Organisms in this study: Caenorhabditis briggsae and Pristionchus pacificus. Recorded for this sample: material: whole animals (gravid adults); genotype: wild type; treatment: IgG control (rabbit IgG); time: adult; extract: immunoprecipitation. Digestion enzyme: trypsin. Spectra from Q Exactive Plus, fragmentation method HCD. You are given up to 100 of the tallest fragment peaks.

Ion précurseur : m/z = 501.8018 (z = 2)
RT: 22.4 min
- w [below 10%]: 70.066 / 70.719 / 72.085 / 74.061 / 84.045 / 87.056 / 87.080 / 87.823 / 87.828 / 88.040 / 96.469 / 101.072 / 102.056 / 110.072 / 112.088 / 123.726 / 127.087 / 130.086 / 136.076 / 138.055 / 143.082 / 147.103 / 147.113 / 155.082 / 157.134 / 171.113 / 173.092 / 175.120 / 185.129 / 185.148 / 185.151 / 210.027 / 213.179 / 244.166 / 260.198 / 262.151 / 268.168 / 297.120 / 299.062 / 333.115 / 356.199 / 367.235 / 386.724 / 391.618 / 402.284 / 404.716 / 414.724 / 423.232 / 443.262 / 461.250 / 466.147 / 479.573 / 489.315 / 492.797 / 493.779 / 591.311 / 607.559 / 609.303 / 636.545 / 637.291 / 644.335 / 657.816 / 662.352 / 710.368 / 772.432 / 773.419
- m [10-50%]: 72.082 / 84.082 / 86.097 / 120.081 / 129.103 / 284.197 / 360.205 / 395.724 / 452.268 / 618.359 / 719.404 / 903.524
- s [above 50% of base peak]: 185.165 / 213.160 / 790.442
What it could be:
#1 VLATESVRK, 0.99
Share of listed intensity explained: 76% | Cleavages seen: 7 of 8 | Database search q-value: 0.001 | Precursor neutral mass: 1001.589 Da
Fragment assignments: 185.165 a2; 790.442 y7; 213.160 b2; 72.082 V immonium; 395.724 y7++; 86.097 L/I immonium; 719.404 y6; 452.268 y8++; 618.359 y5; 129.103 y1-H2O; 84.082 K-NH3 immonium; 284.197 b3; 360.205 y6++; 903.524 y8; 147.113 y1; 492.797 prec-H2O++; 443.262 y8-H2O++; 772.432 y7-H2O; 489.315 y4; 130.086 y1-NH3; 102.056 E immonium; 155.082 AT-H2O internal; 386.724 y7-H2O++; 74.061 T immonium; 112.088 R-NH3 immonium; 173.092 AT internal; 157.134 LA-CO internal; 185.129 LA internal; 402.284 y3; 367.235 b4-H2O; 773.419 y7-NH3; 84.045 E-H2O immonium